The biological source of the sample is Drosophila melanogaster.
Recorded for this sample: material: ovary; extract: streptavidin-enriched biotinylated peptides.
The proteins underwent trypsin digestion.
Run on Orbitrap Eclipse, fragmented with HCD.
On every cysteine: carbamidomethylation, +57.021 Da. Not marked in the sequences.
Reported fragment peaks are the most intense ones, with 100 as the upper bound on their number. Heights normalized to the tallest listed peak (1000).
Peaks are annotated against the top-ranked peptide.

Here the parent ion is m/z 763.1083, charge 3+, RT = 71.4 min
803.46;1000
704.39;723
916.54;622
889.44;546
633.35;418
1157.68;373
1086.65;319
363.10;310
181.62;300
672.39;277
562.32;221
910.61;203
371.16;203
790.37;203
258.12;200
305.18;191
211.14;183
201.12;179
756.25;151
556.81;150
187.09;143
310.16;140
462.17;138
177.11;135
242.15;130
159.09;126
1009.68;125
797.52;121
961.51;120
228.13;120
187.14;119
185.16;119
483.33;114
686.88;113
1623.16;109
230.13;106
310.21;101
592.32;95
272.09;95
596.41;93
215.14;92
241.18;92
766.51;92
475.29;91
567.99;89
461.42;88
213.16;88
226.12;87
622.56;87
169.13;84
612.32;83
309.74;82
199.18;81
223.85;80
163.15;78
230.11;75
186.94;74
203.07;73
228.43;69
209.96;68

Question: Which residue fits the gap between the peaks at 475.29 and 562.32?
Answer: Subtraction gives 87.03, which matches the residue mass of serine (S) (87.03).

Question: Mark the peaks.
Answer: 305.18 [y3]; 475.29 [y5]; 562.32 [y6]; 633.35 [y7]; 704.39 [y8]; 803.46 [y9]; 916.54 [y10]; 1086.65 [y12]; 1157.68 [y13]; 203.07 [b2]; 363.10 [b3]; 462.17 [b4]; 790.37 [b7]; 889.44 [b8]; 201.12 [y2-NH3]; 556.81 [b10-H2O++]; 185.16 [internal-LV-CO]; 213.16 [internal-LV]; 230.11 [internal-AAS]; 242.15 [internal-IAG]

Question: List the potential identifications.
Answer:
- SDCVSKLVKIAGIIVAASGISAK (prob. 0.99)